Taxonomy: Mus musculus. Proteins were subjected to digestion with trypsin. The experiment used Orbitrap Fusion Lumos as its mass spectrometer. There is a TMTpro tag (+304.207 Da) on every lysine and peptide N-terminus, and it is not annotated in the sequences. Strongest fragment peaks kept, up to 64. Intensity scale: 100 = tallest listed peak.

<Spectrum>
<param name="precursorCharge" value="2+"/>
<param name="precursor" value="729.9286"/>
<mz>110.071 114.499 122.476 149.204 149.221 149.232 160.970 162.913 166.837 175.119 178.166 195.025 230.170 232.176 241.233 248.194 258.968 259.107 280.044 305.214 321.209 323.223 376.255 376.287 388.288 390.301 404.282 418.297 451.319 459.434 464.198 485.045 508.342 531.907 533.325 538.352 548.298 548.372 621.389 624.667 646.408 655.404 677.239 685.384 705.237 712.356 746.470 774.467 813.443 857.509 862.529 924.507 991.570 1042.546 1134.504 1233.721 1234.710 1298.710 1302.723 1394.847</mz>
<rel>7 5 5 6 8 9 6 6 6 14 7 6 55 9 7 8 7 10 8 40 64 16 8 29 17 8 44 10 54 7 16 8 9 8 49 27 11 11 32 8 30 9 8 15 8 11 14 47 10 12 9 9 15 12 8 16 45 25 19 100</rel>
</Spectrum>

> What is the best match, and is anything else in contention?
1) VELQM(ox)SK | almost certain

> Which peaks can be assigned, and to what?
451.319 → y1
538.352 → y2
685.384 → y3
813.443 → y4
404.282 → b1
533.325 → b2
646.408 → b3
774.467 → b4
621.389 → y3-CH4SO
862.529 → y5-CH4SO
991.570 → y6-CH4SO
857.509 → b5-CH4SO
376.287 → a1
746.470 → a4
305.214 → whole tag

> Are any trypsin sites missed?
No missed cleavages.